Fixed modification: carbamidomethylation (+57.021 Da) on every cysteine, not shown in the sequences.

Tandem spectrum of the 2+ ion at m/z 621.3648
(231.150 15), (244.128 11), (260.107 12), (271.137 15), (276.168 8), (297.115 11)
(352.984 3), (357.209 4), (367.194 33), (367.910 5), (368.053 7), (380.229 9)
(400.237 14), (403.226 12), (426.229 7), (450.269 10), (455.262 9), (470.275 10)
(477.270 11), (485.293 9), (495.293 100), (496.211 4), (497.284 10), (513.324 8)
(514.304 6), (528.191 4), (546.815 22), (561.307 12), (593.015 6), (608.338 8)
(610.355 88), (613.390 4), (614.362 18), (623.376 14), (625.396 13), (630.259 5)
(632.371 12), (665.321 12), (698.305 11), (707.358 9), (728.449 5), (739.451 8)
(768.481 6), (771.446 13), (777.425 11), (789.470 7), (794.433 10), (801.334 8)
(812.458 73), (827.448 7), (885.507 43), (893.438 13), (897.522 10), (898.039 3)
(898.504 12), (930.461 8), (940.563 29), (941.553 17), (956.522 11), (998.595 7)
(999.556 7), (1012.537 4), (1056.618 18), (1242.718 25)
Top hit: SVGLFKPPATKP 0.90
Modifications: none | Chemical formula: C59H96N14O15 | Precursor error: -2.3 ppm | Share of listed intensity explained: 36% | Bond coverage: 4 of 11 | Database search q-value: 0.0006 | Protein's organism: Mus musculus | Observed mass: 1240.715 Da
What each peak is: 495.293: y_5-H2O | 610.355: y_6 | 885.507: y_8 | 367.194: internal PPAT | 614.362: b_6-H2O | 632.371: b_6 | 244.128: b_3 | 470.275: internal FKPP | 897.522: b_9 | 998.595: y_9 | 357.209: b_4

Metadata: The sample was prepared from Mus musculus. The sample: material: sperm from caudal epididymis; time: 8 weeks old; multiplexed genotypes: Tmem232 knockout and wild type. The digesting enzyme was trypsin. The peptides were measured on timsTOF Pro. The peak lists were processed by MaxQuant, which moves fragments of known charge to their 1+ m/z.